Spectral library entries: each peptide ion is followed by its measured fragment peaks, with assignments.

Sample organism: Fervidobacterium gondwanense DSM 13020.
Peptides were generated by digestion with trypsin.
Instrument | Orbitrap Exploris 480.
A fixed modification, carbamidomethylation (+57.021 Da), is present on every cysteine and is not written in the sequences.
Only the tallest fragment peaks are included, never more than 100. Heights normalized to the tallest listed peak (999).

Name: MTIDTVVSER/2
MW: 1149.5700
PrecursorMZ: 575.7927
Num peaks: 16
160.079 629
175.118 235 y1+
187.144 270
205.101 285 a2+
215.085 294 b2-H2O+
226.532 243
226.563 999
233.095 268 b2+
234.540 112
355.071 130
490.264 216 y4+
589.332 255 y5+
690.376 716 y6+
805.405 937 y7+
918.488 699 y8+
1019.542 407 y9+
Match confidence: 99%

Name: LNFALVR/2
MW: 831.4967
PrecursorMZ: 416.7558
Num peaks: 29
120.081 157 Imm-F
141.102 66
175.120 250 y1+
183.113 225
200.139 146 a2+
211.107 187 b2-NH3+
226.529 126
226.560 999
228.134 419 b2+
242.847 46
249.135 61
257.161 115 y2-NH3+
274.186 128 y2+
328.906 54
328.963 56
330.181 113
332.198 59 internal FAL
344.976 142
345.976 332
370.248 88 y3-NH3+
387.272 403 y3+
401.217 61
445.279 51
458.307 433 y4+
605.375 795 y5+
607.367 55
702.396 146 y6-NH3+
710.983 60
719.421 560 y6+
Match confidence: 99%